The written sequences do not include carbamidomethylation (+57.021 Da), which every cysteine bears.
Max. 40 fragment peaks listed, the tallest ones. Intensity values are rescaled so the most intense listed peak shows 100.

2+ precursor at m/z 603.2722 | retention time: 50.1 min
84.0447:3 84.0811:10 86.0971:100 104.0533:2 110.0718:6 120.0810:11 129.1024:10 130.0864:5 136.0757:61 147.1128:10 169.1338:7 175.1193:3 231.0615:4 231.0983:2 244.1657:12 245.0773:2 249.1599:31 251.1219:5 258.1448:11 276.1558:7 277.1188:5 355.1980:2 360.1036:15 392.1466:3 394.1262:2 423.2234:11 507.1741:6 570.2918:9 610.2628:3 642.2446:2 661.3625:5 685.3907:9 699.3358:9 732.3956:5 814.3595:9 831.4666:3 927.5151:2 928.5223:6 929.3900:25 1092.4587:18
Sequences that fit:
1. IYDDEFFEK - high, 99%
Molecular formula: C57H76N10O19
Theoretical neutral mass: 1204.5288 Da
Error: +0.9 ppm
Protein: E1 ubiquitin-activating enzyme (A0A3Q0KRK3)
Organism: Schistosoma mansoni
Observed mass: 1204.530 Da
Assigned peaks: E-H2O immonium at 84.04, K-NH3 immonium at 84.08, L/I immonium at 86.10, F immonium at 120.08, y1-H2O at 129.10, y1-NH3 at 130.09, Y immonium at 136.08, y1 at 147.11, int DD at 231.06, int DE at 245.08, a2 at 249.16, y2-H2O at 258.14, y2 at 276.16, int EF at 277.12, int DDE at 360.10, int DEF at 392.15, int YDD at 394.13, y3 at 423.22, int DDEF at 507.17, y4 at 570.29, y5 at 699.34, y6 at 814.36, y7 at 929.39, y8 at 1092.46

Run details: Sample: Schistosoma mansoni. Sample details: material: esophageal fragment; time: adult, 45 days after mouse infection. The enzyme used for digestion was trypsin.